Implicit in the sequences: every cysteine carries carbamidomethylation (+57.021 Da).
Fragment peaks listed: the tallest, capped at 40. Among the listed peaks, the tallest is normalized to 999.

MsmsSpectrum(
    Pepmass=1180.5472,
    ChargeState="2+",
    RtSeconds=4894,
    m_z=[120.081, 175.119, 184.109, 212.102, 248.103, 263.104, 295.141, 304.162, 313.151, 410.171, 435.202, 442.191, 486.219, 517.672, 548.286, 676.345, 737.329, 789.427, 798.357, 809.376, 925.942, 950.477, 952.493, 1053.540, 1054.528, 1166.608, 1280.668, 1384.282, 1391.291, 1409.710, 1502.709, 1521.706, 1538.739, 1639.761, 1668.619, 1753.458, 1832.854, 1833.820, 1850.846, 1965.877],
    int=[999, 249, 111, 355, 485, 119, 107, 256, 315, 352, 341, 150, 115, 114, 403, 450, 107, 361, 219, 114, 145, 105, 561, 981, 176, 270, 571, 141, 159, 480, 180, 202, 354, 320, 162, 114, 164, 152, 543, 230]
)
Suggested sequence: (+43.01)-GFFDPNTEENLTYLQLMER - 99%
Source protein: Plectin (PLEC, Q15149); Protein positions: 4226-4244; Species: Homo sapiens; Precursor neutral mass: 2359.080 Da
Annotation: 120.081 immonium F; 175.119 y1; 184.109 int(PN-CO); 212.102 int(PN); 248.103 b2; 263.104 int(FD); 295.141 int(PNT-H2O); 304.162 y2; 313.151 int(PNT); 410.171 int(FFD); 435.202 y3; 442.191 int(PNTE); 486.219 int(EENL); 548.286 y4; 676.345 y5; 789.427 y6; 952.493 y7; 1053.540 y8; 1280.668 y10; 1409.710 y11; 1538.739 y12

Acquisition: Species sampled: Homo sapiens. Conditions of this sample: clinical group: histologically normal; time: adult; material: spinal cord; extract: basic reversed-phase peptide fractionation; method: basic reversed-phase fractionation, LTQ Orbitrap Elite; fraction: 17. Proteins were cut into peptides with trypsin. Fragmentation was carried out by HCD.